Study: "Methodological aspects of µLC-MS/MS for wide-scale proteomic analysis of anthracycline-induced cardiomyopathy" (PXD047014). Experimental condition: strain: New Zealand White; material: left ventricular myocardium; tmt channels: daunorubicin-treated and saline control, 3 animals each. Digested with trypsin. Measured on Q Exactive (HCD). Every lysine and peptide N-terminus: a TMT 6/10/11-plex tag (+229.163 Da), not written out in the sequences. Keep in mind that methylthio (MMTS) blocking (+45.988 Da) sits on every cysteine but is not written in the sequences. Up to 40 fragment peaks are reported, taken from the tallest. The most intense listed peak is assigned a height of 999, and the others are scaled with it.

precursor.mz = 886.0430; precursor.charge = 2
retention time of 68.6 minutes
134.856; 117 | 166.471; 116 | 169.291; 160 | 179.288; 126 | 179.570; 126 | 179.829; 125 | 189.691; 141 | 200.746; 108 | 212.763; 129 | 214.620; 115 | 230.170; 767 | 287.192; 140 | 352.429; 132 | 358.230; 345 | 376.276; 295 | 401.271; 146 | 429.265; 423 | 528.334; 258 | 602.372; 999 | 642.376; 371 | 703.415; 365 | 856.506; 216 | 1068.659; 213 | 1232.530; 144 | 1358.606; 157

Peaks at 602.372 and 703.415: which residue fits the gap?
Peak-to-peak difference 101.043; matches threonine (T), residue mass 101.048.

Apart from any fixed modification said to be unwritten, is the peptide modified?
Nope.

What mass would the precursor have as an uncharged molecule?
The expression (m/z − 1.00728) × 2 evaluates to 1770.071 Da.

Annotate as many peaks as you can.
230.17 is intact tag, 287.19 is b1, 358.23 is b2, 376.28 is y1, 401.27 is a3, 429.27 is b3, 528.33 is b4, 602.37 is y3, 642.38 is b5, 703.42 is y4, 856.51 is b7, 1068.66 is b9

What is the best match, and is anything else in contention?
GAAVNLTLVTPEK, probability 99%